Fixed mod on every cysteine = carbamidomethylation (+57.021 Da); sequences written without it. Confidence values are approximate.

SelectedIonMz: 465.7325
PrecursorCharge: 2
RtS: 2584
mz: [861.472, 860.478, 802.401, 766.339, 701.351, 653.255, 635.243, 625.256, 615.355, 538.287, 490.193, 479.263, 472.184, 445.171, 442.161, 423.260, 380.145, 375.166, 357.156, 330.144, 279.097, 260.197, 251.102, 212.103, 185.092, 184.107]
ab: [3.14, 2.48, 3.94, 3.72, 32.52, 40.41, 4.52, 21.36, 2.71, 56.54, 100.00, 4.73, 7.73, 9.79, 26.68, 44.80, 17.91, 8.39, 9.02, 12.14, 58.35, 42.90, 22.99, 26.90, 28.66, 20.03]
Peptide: QTYDYLK
Chance of being right: 99%
Formula: C43H63N9O14 | Neutral mass: 929.450 Da | Order not fixed by the main ion series: L6-K7
Ions assigned: b4-H2O at 490.193, int YD at 279.097, y4 at 538.287, y3 at 423.260, y2 at 260.197, b5-H2O at 653.255, y5 at 701.351, b2-H2O at 212.103, int YDY at 442.161, int YD-CO at 251.102, int TYD at 380.145, b3-H2O at 375.166, y6 at 802.401, b6-H2O at 766.339

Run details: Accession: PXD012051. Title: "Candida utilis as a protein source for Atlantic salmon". The biological material was derived from Salmo salar. Conditions of this sample: material: blood plasma. Digestion enzyme: trypsin. Note that the instrument was Q Exactive.